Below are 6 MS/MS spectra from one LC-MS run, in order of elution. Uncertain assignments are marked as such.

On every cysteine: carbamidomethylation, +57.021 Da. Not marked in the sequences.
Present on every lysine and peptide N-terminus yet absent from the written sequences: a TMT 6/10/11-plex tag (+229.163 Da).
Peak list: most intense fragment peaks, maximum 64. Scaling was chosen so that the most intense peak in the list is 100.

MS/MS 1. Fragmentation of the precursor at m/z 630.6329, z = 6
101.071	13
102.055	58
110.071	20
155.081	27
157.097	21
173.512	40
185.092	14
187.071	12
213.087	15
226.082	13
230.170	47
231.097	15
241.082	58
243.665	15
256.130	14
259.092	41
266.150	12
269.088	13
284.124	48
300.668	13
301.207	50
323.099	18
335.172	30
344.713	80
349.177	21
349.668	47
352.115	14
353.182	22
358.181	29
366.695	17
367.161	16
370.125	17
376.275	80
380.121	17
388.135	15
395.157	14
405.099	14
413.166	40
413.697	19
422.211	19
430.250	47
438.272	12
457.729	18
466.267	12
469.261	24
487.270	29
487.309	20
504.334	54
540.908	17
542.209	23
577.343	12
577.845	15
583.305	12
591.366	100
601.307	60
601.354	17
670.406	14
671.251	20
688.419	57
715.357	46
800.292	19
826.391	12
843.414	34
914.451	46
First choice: AEGNNQAPGEEEEEEEEATN(deam)THPPASLPSQK (low, 50%); AEGNNQAPGEEEEEEEEATNTHPPASLPSQK isolated at M+1 (very low, 20%)
Deamidation and a 13C precursor both add about 1 Da.
What each peak is for the first candidate: 591.37 is y3 | 376.28 is y1 | 344.71 is y4²⁺ | 241.08 is int EE-H2O | 102.06 is immonium E | 688.42 is y4 | 504.33 is y2 | 301.21 is b1 | 284.12 is int PGE | 230.17 is intact tag | 430.25 is b2 | 715.36 is b5 | 914.45 is b7 | 259.09 is int EE | 413.17 is int PGEE | 843.41 is b6 | 487.27 is b3 | 155.08 is int PG | 469.26 is b3-H2O | 542.21 is int PGEEE | 353.18 is int PPAS | 157.10 is int PS-CO | 487.31 is y2-NH3 | 671.25 is int PGEEEE | 110.07 is immonium H | 370.13 is int EEE-H2O | 231.10 is int EE-CO | 577.85 is y9²⁺ M+1 | 388.14 is int EEE | 670.41 is y4-H2O | 256.13 is int PAS | 185.09 is int PS | 101.07 is immonium Q | 187.07 is int EG | 583.31 is b4-H2O | 466.27 is int PPASL | 266.15 is int PPA | 826.39 is b6-NH3 | 577.34 is y9²⁺

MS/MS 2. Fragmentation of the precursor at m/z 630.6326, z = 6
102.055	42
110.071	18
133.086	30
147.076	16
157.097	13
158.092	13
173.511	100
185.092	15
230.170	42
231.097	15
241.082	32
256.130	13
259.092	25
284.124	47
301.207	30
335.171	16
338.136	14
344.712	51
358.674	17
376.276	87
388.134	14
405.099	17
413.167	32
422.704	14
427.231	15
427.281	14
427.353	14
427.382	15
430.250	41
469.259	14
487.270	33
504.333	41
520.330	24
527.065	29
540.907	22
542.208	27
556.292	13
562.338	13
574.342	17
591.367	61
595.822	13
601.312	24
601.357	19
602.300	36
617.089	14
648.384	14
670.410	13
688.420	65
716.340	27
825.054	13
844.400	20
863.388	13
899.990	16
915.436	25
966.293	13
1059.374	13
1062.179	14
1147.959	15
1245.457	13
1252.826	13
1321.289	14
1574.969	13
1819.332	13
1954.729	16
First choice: AEGN(deam)NQAPGEEEEEEEEATNTHPPASLPSQK (moderate, 65%); AEGNN(deam)QAPGEEEEEEEEATNTHPPASLPSQK (very low, 20%)
The peaks do not settle the modification site.
What each peak is for the first candidate: 376.28 is y1 | 688.42 is y4 | 591.37 is y3 | 344.71 is y4²⁺ | 284.12 is int PGE | 102.06 is immonium E | 230.17 is intact tag | 430.25 is b2 | 504.33 is y2 | 602.30 is b4 | 487.27 is b3 | 413.17 is int PGEE | 301.21 is b1 | 542.21 is int PGEEE | 716.34 is b5 | 915.44 is b7 | 844.40 is b6 | 110.07 is immonium H | 574.34 is y3-NH3 | 388.13 is int EEE | 469.26 is b3-H2O | 256.13 is int PAS | 670.41 is y4-H2O

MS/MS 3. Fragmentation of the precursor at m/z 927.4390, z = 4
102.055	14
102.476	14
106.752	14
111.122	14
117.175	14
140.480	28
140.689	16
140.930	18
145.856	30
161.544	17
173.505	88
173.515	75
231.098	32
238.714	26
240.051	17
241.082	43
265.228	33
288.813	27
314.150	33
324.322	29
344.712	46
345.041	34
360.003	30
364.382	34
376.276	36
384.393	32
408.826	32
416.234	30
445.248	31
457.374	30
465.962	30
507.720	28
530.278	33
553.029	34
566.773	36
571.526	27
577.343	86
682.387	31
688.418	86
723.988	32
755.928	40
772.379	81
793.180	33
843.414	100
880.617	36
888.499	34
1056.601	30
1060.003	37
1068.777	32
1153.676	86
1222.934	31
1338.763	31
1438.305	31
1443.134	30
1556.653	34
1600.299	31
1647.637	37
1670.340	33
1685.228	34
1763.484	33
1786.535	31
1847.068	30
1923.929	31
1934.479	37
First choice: EGNNQAPGEEEEEEEEATNTHPPASLPSQK (high, 90%)
Explained intensity: 27%
Backbone bonds with an ion: 7 of 29
Stretches of unproven order: E1-G2, N4-Q5, P7-H21, P22-L26, P27-Q29
What each peak is: 843.41 is b6 | 577.34 is y9²⁺ | 688.42 is y4 | 1153.68 is y9 | 772.38 is b5 | 344.71 is y4²⁺ | 376.28 is y1 | 530.28 is b3 | 314.15 is int NQA | 416.23 is b2 | 102.06 is immonium E

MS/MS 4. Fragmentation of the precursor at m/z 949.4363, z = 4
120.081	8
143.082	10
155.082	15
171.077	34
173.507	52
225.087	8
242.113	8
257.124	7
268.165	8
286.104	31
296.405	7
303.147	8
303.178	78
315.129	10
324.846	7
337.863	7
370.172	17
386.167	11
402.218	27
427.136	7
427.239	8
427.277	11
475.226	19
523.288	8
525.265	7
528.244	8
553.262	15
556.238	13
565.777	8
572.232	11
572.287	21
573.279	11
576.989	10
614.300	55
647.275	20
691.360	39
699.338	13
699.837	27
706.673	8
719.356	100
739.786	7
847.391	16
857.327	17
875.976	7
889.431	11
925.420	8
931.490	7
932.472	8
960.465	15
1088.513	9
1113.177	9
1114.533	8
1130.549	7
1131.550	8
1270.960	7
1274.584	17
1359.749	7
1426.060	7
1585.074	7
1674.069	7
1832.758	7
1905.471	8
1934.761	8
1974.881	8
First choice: GDP(ox)GFP(ox)GAQGEP(ox)GSQGEPGDP(ox)GLP(ox)GPP(ox)GLSIGDGDQR (very low, 10%); GDP(ox)GFP(ox)GAQGEPGSQGEP(ox)GDP(ox)GLP(ox)GPP(ox)GLSIGDGDQR (very low, 10%); GDP(ox)GFP(ox)GAQGEP(ox)GSQGEP(ox)GDPGLP(ox)GPP(ox)GLSIGDGDQR (very low, 10%)
The peaks do not settle the modification site.
What each peak is for the first candidate: 719.36 is b5 | 303.18 is y2 | 614.30 is y12²⁺ | 691.36 is a5 | 171.08 is int P(ox)G | 286.10 is int DP(ox)G | 402.22 is b2 | 572.29 is b4 | 647.28 is y6 | 475.23 is y4 | 370.17 is int P(ox)GAQ | 1274.58 is b11 | 847.39 is y8 | 960.47 is b8 | 155.08 is int PG | 553.26 is int PGDP(ox)GL | 699.34 is y14²⁺ | 556.24 is int P(ox)GAQGE | 386.17 is int AQGE | 572.23 is int P(ox)GSQGE | 889.43 is b7 | 143.08 is int P(ox)G-CO | 315.13 is int QGE | 1088.51 is b9 | 932.47 is a8 | 1131.55 is y11 M+1 | 120.08 is immonium F | 565.78 is y11²⁺ | 242.11 is int P(ox)GA | 1130.55 is y11 | 257.12 is int GAQ

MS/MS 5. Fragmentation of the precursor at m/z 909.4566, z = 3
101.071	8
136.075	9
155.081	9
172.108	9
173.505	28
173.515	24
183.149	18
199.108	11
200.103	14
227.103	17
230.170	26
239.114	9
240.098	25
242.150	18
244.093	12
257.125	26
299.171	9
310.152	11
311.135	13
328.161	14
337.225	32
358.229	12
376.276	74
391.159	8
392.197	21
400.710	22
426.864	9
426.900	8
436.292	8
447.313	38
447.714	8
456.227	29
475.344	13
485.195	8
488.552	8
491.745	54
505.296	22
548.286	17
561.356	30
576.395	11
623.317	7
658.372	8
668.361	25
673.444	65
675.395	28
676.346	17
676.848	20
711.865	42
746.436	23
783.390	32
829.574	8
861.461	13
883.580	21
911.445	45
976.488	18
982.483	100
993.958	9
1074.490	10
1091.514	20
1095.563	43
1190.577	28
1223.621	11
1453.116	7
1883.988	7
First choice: T(ph)ALFEEISRSGELAQEYDK isolated at M+2 (very low, 15%); TALFEEIS(ph)RSGELAQEYDK isolated at M+2 (very low, 10%); TALFEEISRS(ph)GELAQEYDK isolated at M+2 (very low, 5%)
The peaks do not settle the modification site.
What each peak is for the first candidate: 982.48 is y6 | 491.75 is y6²⁺ | 911.45 is y5 | 1095.56 is y7 | 783.39 is y4 | 456.23 is y5²⁺ | 392.20 is y4²⁺ | 548.29 is y7²⁺ | 447.71 is y5-NH3²⁺ | 101.07 is immonium Q

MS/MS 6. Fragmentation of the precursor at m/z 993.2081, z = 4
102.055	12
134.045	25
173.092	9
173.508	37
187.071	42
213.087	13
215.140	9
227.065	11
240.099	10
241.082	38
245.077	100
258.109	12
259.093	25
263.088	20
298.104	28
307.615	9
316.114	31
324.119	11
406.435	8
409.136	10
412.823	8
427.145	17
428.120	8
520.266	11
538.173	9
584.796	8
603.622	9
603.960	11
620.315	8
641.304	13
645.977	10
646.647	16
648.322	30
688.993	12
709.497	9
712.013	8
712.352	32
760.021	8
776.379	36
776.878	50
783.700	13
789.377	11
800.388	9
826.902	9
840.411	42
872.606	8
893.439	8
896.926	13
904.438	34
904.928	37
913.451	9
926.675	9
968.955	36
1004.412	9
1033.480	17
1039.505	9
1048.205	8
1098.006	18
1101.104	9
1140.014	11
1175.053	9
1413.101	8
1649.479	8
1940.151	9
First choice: AACEQLHQQQQQQQ(deam)EETAAATLLLQGEEEGEED (low, 45%); AACEQLHQQQQQQ(deam)QEETAAATLLLQGEEEGEED (very low, 30%); AACEQLHQQQQQ(deam)QQEETAAATLLLQGEEEGEED (very low, 5%); AACEQLHQQQQ(deam)QQQEETAAATLLLQGEEEGEED (very low, 5%)
The peaks do not settle the modification site.
What each peak is for the first candidate: 245.08 is y2-H2O | 776.88 is b11²⁺ M+1 | 840.41 is b12²⁺ | 904.93 is b13²⁺ M+1 | 968.96 is b14²⁺ | 776.38 is b11²⁺ | 904.44 is b13²⁺ | 712.35 is b10²⁺ | 316.11 is int GEE | 648.32 is b9²⁺ | 298.10 is int GEE-H2O | 134.05 is y1 | 263.09 is y2 | 1098.01 is b16²⁺ | 1033.48 is b15²⁺ | 102.06 is immonium E | 520.27 is b7²⁺ | 1140.01 is b17-NH3²⁺ | 789.38 is b5 | 1039.51 is b7 | 1175.05 is b18-H2O²⁺

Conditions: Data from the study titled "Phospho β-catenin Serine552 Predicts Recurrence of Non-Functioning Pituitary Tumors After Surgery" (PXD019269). Organism of origin: Homo sapiens. Conditions of this sample: material: pituitary tumour tissue; clinical group: non-functioning pituitary tumour; extract: TiO2 phosphopeptide enrichment; tmt channels: non-invasive/non-recurrent (126), invasive (127, 129), recurrent (130); fraction: bRPLC fraction 4. Proteins were subjected to digestion with trypsin. MS2 spectra: HCD, acquired on LTQ Orbitrap.